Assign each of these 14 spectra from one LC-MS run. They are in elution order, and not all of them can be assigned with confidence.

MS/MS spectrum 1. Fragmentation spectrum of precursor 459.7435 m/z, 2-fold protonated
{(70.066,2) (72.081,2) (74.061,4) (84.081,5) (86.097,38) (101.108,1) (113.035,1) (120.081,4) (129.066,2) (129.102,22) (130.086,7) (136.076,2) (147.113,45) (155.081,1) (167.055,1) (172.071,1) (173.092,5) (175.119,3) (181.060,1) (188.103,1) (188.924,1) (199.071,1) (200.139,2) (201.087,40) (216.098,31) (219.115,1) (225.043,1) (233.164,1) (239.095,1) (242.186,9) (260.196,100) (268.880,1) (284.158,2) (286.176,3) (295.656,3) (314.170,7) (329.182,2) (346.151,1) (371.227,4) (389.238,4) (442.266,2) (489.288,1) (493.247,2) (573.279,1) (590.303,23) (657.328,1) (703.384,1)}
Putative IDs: {"TNIPGFNR": 0.98}
Mods: none; Backbone bonds with an ion: 4 of 7; Species: Saccharomyces cerevisiae
Annotated peaks: 175.119 -> y1, 493.247 -> y4, 590.303 -> y5, 295.656 -> y5++, 703.384 -> y6, 216.098 -> b2, 329.182 -> b3, 573.279 -> y5-NH3, 199.071 -> b2-NH3, 74.061 -> a1, 188.103 -> a2, 70.066 -> Imm-P, 86.097 -> Imm-L/I, 120.081 -> Imm-F

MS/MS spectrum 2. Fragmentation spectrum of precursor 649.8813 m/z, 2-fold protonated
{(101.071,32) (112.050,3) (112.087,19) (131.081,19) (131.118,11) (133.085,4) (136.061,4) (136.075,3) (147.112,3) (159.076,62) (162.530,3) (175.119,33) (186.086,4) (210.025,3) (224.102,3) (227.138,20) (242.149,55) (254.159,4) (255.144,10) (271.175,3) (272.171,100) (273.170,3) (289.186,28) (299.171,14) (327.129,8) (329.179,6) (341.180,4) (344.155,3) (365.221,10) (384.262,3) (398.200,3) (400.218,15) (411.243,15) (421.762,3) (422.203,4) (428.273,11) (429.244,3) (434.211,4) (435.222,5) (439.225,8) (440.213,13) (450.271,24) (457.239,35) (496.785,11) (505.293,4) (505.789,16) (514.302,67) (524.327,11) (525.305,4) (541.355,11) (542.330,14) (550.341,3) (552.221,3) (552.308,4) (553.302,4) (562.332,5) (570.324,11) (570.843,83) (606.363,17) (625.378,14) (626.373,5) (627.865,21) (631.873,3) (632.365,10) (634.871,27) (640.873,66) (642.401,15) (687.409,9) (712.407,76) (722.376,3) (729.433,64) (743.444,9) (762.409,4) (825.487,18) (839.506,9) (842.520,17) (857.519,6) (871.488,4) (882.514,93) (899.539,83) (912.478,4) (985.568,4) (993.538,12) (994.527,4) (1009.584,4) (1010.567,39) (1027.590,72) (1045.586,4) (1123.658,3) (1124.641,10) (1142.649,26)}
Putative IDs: {"QLSQIALQRNK": 0.99}
Mods: none; Backbone bonds with an ion: 5 of 10; Species: Saccharomyces cerevisiae
Annotated peaks: 147.112 -> y1, 729.433 -> y6, 365.221 -> y6++, 842.520 -> y7, 421.762 -> y7++, 242.149 -> b2, 329.179 -> b3, 457.239 -> b4, 570.324 -> b5, 712.407 -> y6-NH3, 825.487 -> y7-NH3, 439.225 -> b4-H2O, 440.213 -> b4-NH3, 552.308 -> b5-H2O, 553.302 -> b5-NH3, 101.071 -> a1, 429.244 -> a4, 542.330 -> a5, 640.873 -> p-H2O++, 400.218 -> int. SQIA, 112.087 -> Imm-R-NH3

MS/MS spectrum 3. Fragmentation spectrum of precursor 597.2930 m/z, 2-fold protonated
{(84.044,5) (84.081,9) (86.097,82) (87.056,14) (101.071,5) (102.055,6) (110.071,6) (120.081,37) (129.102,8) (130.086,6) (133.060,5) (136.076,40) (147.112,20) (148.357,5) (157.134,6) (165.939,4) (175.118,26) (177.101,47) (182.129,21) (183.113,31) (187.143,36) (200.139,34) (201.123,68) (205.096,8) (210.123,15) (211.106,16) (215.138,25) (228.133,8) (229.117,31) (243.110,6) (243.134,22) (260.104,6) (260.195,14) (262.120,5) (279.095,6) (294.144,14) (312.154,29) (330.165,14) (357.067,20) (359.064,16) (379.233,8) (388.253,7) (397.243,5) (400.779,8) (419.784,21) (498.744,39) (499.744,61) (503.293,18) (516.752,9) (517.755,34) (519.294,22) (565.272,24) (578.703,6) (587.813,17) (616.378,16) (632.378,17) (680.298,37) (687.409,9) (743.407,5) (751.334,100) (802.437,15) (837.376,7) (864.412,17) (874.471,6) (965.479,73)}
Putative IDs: {"EVTIADFNER": 0.99}
Mods: none; Backbone bonds with an ion: 6 of 9; Species: Saccharomyces cerevisiae
Annotated peaks: 175.118 -> y1, 565.272 -> y4, 680.298 -> y5, 751.334 -> y6, 864.412 -> y7, 229.117 -> b2, 330.165 -> b3, 211.106 -> b2-H2O, 312.154 -> b3-H2O, 102.055 -> a1, 201.123 -> a2, 187.143 -> int. TI-CO, 215.138 -> int. TI, 262.120 -> int. FN, 84.044 -> Imm-E-H2O, 86.097 -> Imm-L/I, 87.056 -> Imm-N, 120.081 -> Imm-F

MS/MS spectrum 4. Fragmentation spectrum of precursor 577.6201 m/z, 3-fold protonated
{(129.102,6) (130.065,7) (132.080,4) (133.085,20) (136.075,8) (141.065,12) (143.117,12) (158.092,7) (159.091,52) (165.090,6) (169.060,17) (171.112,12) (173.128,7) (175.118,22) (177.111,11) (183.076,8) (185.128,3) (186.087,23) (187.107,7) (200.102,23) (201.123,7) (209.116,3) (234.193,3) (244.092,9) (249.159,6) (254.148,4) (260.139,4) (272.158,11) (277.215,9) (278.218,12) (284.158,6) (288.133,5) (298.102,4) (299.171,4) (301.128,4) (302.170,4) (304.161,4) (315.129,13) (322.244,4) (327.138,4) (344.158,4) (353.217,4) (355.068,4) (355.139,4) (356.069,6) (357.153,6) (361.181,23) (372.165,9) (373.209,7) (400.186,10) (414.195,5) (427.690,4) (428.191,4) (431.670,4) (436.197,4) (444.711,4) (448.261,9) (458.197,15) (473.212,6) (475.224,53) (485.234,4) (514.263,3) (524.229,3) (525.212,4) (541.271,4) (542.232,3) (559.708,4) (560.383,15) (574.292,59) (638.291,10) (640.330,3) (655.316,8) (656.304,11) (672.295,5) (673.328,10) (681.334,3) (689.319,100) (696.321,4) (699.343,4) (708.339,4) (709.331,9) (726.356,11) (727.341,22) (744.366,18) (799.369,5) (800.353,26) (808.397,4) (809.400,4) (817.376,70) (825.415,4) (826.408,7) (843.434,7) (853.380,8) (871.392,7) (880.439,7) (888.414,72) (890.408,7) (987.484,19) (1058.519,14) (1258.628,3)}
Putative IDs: {"ANWTSLAVAQDVNGER": 0.99}
Mods: none; Backbone bonds with an ion: 13 of 15; Species: Saccharomyces cerevisiae
Annotated peaks: 175.118 -> y1, 304.161 -> y2, 361.181 -> y3, 475.224 -> y4, 574.292 -> y5, 689.319 -> y6, 817.376 -> y7, 888.414 -> y8, 444.711 -> y8++, 987.484 -> y9, 1058.519 -> y10, 1258.628 -> y12, 186.087 -> b2, 372.165 -> b3, 473.212 -> b4, 673.328 -> b6, 744.366 -> b7, 843.434 -> b8, 344.158 -> y3-NH3, 458.197 -> y4-NH3, 672.295 -> y6-NH3, 799.369 -> y7-H2O, 800.353 -> y7-NH3, 400.186 -> y7-H2O++, 871.392 -> y8-NH3, 436.197 -> y8-NH3++, 485.234 -> y9-H2O++, 169.060 -> b2-NH3, 355.139 -> b3-NH3, 542.232 -> b5-H2O, 655.316 -> b6-H2O, 656.304 -> b6-NH3, 726.356 -> b7-H2O, 727.341 -> b7-NH3, 825.415 -> b8-H2O, 826.408 -> b8-NH3, 158.092 -> a2, 143.117 -> int. AV-CO, 171.112 -> int. AV, 173.128 -> int. SL-CO, 185.128 -> int. LA, 200.102 -> int. AQ, 201.123 -> int. SL, 244.092 -> int. QD, 254.148 -> int. SLA-H2O, 260.139 -> int. WT-CO, 272.158 -> int. SLA, 284.158 -> int. TSL-H2O, 288.133 -> int. WT, 299.171 -> int. VAQ, 301.128 -> int. NW, 302.170 -> int. TSL, 315.129 -> int. AQD, 373.209 -> int. TSLA, 414.195 -> int. VAQD, 159.091 -> Imm-W

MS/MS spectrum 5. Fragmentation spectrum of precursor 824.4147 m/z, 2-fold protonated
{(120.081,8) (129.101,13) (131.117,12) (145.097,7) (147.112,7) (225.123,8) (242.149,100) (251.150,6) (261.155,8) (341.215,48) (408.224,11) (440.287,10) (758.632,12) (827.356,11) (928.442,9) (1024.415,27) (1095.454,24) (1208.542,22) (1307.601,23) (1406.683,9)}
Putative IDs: {"IQVVIASDESSHLSY": 0.90}
Mods: none; Backbone bonds with an ion: 5 of 14; Species: Saccharomyces cerevisiae
Annotated peaks: 1024.415 -> y9, 1095.454 -> y10, 1208.542 -> y11, 1307.601 -> y12, 1406.683 -> y13, 242.149 -> b2, 341.215 -> b3, 440.287 -> b4, 225.123 -> b2-NH3, 251.150 -> int. HL

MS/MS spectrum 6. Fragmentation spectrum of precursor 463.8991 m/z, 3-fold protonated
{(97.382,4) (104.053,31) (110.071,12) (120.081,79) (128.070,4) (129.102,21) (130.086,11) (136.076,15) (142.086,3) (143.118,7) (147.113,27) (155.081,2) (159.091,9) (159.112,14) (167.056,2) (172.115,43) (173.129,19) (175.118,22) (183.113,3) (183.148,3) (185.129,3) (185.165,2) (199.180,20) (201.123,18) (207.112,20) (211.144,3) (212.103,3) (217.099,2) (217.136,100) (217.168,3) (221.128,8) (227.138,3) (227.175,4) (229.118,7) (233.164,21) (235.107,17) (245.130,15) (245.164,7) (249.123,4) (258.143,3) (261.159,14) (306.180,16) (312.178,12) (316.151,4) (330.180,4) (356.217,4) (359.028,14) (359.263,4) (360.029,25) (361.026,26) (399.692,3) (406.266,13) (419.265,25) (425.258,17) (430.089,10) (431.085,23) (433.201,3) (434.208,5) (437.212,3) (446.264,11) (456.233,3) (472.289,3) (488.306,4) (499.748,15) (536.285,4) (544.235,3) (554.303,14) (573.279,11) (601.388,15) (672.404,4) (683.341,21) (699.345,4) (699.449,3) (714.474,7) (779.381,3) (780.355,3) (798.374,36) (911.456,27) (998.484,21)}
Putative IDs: {"MIFSLDEELHR": 0.99}
Mods: none; Backbone bonds with an ion: 9 of 10; Species: Saccharomyces cerevisiae
Annotated peaks: 175.118 -> y1, 312.178 -> y2, 425.258 -> y3, 554.303 -> y4, 683.341 -> y5, 798.374 -> y6, 399.692 -> y6++, 911.456 -> y7, 456.233 -> y7++, 998.484 -> y8, 499.748 -> y8++, 573.279 -> y9++, 245.130 -> b2, 536.285 -> y4-H2O, 780.355 -> y6-H2O, 217.136 -> a2, 173.129 -> int. SL-CO, 183.113 -> int. SL-H2O, 201.123 -> int. SL, 207.112 -> int. FS-CO, 217.099 -> int. FS-H2O, 229.118 -> int. LD, 233.164 -> int. IF-CO, 235.107 -> int. FS, 261.159 -> int. IF, 316.151 -> int. SLD, 104.053 -> Imm-M, 110.071 -> Imm-H, 120.081 -> Imm-F

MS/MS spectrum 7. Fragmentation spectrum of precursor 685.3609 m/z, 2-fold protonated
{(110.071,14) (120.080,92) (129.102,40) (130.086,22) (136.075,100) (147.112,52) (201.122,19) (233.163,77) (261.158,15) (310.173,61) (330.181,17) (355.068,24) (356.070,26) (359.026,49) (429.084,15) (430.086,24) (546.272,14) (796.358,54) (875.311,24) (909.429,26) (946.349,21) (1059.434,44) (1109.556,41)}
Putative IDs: {"FLSLLSYDFHK": 0.99}
Mods: none; Backbone bonds with an ion: 3 of 10; Species: Saccharomyces cerevisiae
Annotated peaks: 147.112 -> y1, 796.358 -> y6, 1109.556 -> y9, 261.158 -> b2, 129.102 -> y1-H2O, 130.086 -> y1-NH3, 330.181 -> b3-H2O, 233.163 -> a2, 201.122 -> int. LS, 110.071 -> Imm-H, 120.080 -> Imm-F, 136.075 -> Imm-Y

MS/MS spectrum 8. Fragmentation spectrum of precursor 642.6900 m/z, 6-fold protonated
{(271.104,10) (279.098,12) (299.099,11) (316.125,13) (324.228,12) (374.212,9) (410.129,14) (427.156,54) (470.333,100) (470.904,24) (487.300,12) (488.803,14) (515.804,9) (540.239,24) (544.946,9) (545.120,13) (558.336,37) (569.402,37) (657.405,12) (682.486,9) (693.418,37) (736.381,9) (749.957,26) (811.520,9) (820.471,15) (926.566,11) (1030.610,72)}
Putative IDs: {"ELTEDLKLNDEEIKKPTDGKPVVVAYDELVPLIK": 0.60, "anything else": 0.40}
Annotated peaks: 470.333 -> y4, 569.402 -> y5, 682.486 -> y6, 324.228 -> int. PLI

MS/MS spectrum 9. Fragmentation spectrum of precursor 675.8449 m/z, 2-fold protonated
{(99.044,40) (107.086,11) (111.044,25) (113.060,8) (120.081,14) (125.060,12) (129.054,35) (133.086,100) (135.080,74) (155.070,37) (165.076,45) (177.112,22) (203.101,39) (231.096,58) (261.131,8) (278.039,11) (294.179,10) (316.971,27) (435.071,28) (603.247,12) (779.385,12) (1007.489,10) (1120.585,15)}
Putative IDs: {"TELDIDAIADFK": 0.90}
Mods: none; Backbone bonds with an ion: 4 of 11; Species: Saccharomyces cerevisiae
Annotated peaks: 294.179 -> y2, 779.385 -> y7, 1007.489 -> y9, 1120.585 -> y10, 231.096 -> b2, 203.101 -> a2, 120.081 -> Imm-F

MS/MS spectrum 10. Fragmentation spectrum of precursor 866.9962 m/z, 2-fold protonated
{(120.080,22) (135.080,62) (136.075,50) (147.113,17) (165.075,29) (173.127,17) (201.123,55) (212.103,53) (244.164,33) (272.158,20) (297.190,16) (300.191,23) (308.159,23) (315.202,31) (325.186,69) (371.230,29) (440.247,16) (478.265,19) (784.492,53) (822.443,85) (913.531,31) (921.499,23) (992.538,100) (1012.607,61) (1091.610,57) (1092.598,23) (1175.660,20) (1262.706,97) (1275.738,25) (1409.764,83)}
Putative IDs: {"SLVASALVATSLAAYAPK": 0.99}
Mods: none; Backbone bonds with an ion: 12 of 17; Species: Saccharomyces cerevisiae
Annotated peaks: 147.113 -> y1, 244.164 -> y2, 315.202 -> y3, 478.265 -> y4, 921.499 -> y9, 992.538 -> y10, 1091.610 -> y11, 1275.738 -> y13, 201.123 -> b2, 300.191 -> b3, 371.230 -> b4, 913.531 -> b10, 297.190 -> y3-H2O, 440.247 -> b5-H2O, 173.127 -> a2, 272.158 -> int. SAL, 136.075 -> Imm-Y

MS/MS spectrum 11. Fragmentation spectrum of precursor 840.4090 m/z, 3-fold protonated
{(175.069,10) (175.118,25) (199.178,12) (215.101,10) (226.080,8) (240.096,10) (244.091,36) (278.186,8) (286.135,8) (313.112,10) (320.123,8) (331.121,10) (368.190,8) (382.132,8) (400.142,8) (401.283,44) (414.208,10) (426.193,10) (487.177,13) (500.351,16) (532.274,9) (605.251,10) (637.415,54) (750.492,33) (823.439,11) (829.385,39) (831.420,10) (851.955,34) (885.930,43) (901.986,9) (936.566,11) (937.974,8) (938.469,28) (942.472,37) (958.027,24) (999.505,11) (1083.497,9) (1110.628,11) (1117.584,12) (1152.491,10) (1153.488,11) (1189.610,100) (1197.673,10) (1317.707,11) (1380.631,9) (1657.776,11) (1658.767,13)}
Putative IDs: {"SSSSSSILLDDDDSSSWLHVLIR": 0.90}
Mods: none; Backbone bonds with an ion: 12 of 22; Species: Saccharomyces cerevisiae
Annotated peaks: 175.118 -> y1, 401.283 -> y3, 500.351 -> y4, 637.415 -> y5, 750.492 -> y6, 936.566 -> y7, 1110.628 -> y9, 1197.673 -> y10, 1657.776 -> y14, 829.385 -> y14++, 885.930 -> y15++, 942.472 -> y16++, 175.069 -> b2, 244.091 -> b3-H2O, 331.121 -> b4-H2O, 1658.767 -> y14 13C

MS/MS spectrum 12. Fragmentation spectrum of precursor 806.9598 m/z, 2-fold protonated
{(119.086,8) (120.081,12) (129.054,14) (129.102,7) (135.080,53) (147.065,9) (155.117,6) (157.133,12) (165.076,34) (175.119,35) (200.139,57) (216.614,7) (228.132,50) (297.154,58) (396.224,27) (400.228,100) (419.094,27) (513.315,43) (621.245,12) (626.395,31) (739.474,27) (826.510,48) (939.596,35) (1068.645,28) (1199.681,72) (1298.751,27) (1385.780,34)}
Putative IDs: {"NLSVMELSILLPQR": 0.99}
Mods: none; Backbone bonds with an ion: 11 of 13; Species: Saccharomyces cerevisiae
Annotated peaks: 175.119 -> y1, 400.228 -> y3, 513.315 -> y4, 626.395 -> y5, 739.474 -> y6, 826.510 -> y7, 939.596 -> y8, 1068.645 -> y9, 1199.681 -> y10, 1298.751 -> y11, 1385.780 -> y12, 228.132 -> b2, 297.154 -> b3-H2O, 396.224 -> b4-H2O, 200.139 -> a2

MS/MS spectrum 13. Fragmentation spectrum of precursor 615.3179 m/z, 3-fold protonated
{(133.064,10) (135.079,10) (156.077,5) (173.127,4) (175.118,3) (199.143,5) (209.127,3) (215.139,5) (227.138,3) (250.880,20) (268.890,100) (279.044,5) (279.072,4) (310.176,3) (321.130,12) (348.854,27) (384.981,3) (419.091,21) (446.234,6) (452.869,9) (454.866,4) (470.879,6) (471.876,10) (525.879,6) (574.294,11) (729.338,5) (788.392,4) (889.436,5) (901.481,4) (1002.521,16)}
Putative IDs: {"EILEDEIIDSLQGVDR": 0.90}
Mods: none; Backbone bonds with an ion: 6 of 15; Species: Saccharomyces cerevisiae
Annotated peaks: 175.118 -> y1, 446.234 -> y4, 574.294 -> y5, 889.436 -> y8, 1002.521 -> y9, 729.338 -> b6, 215.139 -> a2

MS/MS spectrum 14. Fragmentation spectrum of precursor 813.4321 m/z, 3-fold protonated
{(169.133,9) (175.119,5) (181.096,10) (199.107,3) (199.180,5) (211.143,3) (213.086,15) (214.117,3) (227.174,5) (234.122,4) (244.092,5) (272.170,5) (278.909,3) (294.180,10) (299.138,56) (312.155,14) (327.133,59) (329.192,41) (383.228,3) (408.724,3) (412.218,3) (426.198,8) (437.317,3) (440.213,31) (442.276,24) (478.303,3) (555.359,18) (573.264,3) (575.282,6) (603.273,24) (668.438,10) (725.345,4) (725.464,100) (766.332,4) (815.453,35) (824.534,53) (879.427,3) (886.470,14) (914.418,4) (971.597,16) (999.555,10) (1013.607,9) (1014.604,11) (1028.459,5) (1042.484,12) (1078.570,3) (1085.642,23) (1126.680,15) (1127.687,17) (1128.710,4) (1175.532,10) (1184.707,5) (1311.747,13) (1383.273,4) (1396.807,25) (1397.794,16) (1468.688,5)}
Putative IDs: {"YYIPVDQYPDVNFVGLLLGPR": 0.99}
Mods: none; Backbone bonds with an ion: 15 of 20; Species: Saccharomyces cerevisiae
Annotated peaks: 175.119 -> y1, 272.170 -> y2, 329.192 -> y3, 442.276 -> y4, 555.359 -> y5, 668.438 -> y6, 725.464 -> y7, 824.534 -> y8, 971.597 -> y9, 1085.642 -> y10, 1184.707 -> y11, 327.133 -> b2, 440.213 -> b3, 879.427 -> b7, 1042.484 -> b8, 299.138 -> a2, 412.218 -> a3, 199.180 -> int. LL-CO, 211.143 -> int. IP, 213.086 -> int. PD, 214.117 -> int. VN, 227.174 -> int. LL, 244.092 -> int. DQ, 312.155 -> int. PVD, 426.198 -> int. PDVN, 573.264 -> int. PDVNF, 603.273 -> int. PVDQY

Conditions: The sample was obtained from Saccharomyces cerevisiae. IgG affinity purification of protein A-tagged NAT subunits with ribosomes; overnight trypsin digestion; nanoLC C18 50 cm column, 98 min gradient; Q Exactive Plus, positive mode, Top20 data-dependent HCD. The sample: strain: BY4741; material: cells; genotype: ARD1-protein A tagged; treatment: bait Ard1p (NatA); extract: IgG affinity purification of translating ribosomes (sel-TRAP). Proteolysis: trypsin. Note that fragmentation was by HCD.